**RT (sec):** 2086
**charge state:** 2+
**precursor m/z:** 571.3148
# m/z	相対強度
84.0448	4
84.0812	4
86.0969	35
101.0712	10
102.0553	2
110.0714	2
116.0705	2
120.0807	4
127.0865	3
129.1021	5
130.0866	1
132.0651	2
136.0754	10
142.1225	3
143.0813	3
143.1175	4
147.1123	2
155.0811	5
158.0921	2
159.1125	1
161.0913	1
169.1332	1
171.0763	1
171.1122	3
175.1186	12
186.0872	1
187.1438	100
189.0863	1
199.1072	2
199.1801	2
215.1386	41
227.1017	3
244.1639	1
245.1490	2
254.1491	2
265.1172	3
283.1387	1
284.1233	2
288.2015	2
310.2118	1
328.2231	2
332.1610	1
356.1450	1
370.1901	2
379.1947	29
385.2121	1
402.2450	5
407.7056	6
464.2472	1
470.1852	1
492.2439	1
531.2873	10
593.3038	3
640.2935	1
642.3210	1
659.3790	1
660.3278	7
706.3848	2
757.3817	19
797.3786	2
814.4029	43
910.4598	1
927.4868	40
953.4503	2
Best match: TILGPEENIR
Reliability: 99%
PTMs: none | Theoretical neutral mass: 1140.6139 Da | Precursor mass error: +1.0 ppm | Bonds covered: 8 of 9 | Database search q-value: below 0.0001 | From protein: Mitochondrial processing peptidase (PTTT1_LOCUS9758, A0A8J9S0U3) | Order not fixed by the main ion series: T1-I2
Interpreted peaks:
| m/z | ion |
|---|---|
| 84.0448 | E-H2O immonium |
| 86.0969 | L/I immonium |
| 102.0553 | E immonium |
| 127.0865 | int. GP-CO |
| 143.1175 | int. LG-CO |
| 155.0811 | int. GP |
| 158.0921 | y1-NH3 |
| 171.1122 | int. LG |
| 175.1186 | y1 |
| 187.1438 | a2 |
| 199.1072 | int. PE-CO |
| 215.1386 | b2 |
| 227.1017 | int. PE |
| 284.1233 | int. GPE |
| 288.2015 | y2 |
| 310.2118 | b3-H2O |
| 328.2231 | b3 |
| 356.1450 | int. PEE |
| 370.1901 | y6-H2O 2+ |
| 379.1947 | y6 2+ |
| 402.2450 | y3 |
| 407.7056 | y7 2+ |
| 464.2472 | y8 2+ |
| 470.1852 | int. PEEN |
| 531.2873 | y4 |
| 642.3210 | y5-H2O |
| 660.3278 | y5 |
| 757.3817 | y6 |
| 797.3786 | y7-NH3 |
| 814.4029 | y7 |
| 910.4598 | y8-NH3 |
| 927.4868 | y8 |

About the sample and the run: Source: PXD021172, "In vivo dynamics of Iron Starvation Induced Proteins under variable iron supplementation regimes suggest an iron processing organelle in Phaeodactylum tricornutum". The sample originates from Phaeodactylum tricornutum. The sample: material: cells. Digestion protease: trypsin. Data were collected on Q Exactive Plus.